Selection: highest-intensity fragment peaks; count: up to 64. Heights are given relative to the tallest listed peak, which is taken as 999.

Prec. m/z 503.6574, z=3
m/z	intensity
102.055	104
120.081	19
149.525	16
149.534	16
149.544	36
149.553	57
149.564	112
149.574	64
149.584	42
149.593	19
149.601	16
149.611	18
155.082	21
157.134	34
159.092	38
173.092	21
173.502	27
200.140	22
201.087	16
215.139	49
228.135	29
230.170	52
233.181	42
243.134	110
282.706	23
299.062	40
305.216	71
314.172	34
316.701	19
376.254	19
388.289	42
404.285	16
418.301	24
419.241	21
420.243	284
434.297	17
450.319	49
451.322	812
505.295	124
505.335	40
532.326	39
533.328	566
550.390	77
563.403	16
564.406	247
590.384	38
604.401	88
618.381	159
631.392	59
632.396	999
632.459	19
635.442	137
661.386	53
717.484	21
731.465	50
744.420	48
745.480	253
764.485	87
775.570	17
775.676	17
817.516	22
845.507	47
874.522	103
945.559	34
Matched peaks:
| m/z | ion |
|---|---|
| 451.322 | y1 +K(+304.21) |
| 564.406 | y2 +L |
| 282.706 | y2++ |
| 635.442 | y3 +A |
| 764.485 | y4 +E |
| 420.243 | b1 +(+304.21)-D |
| 533.328 | b2 +L |
| 632.396 | b3 +V |
| 745.480 | b4 +I |
| 874.522 | b5 +E |
| 945.559 | b6 +A |
| 434.297 | y1-NH3 |
| 505.335 | a2 |
| 604.401 | a3 |
| 717.484 | a4 |
| 173.092 | internal EA-CO |
| 201.087 | internal EA |
| 215.139 | internal IE-CO |
| 243.134 | internal IE |
| 314.172 | internal IEA |
| 102.055 | imm E |
| 305.216 | intact tag |
Possible peptides:
  (+304.21)-DLVIEALK(+304.21) (prob. 99%)
Modifications: a TMTpro tag on the N-terminus and a TMTpro tag on K8; Error: +2.2 ppm; Backbone bonds with an ion: 7 of 7; From protein: CTTNBP2 N-terminal-like protein (Cttnbp2nl, Q99LJ0); Location: 26-33; Organism: Mus musculus

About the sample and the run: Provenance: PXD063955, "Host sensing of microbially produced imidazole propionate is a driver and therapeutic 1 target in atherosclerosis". The specimen is from Mus musculus. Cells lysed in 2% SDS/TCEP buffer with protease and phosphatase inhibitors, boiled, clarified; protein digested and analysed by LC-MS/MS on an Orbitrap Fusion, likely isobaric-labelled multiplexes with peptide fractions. The peptides result from digestion with trypsin. The fragmentation method was HCD, and the measurements were made on Orbitrap Fusion.